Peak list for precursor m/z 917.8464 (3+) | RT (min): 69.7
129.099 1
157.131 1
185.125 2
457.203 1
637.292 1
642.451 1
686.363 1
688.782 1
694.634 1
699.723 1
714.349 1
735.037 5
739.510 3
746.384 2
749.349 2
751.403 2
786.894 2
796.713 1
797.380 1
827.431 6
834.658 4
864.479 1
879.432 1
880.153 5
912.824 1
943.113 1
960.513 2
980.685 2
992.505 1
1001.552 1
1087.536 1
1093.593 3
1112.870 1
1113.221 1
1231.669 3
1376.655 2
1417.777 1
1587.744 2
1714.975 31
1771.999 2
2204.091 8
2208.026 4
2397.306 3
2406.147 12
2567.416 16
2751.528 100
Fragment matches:
- parent, 2751.53
- y24, 2567.42
- y25^3, 880.15
- y7, 739.51
- y23-18^2, 1231.67
- b2, 185.13
- y9, 980.69
- a2, 157.13
- y6, 642.45
Candidate: IASEDGIHSANFTDSIILKPVIIAVK
Conf.: 0.60

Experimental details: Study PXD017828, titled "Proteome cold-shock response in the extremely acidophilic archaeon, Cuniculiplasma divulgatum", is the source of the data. Source species: Cuniculiplasma divulgatum. Experimental condition: strain: S5 (JCM 30642T); material: cells; medium: modified DSMZ medium 88. Proteolysis: trypsin.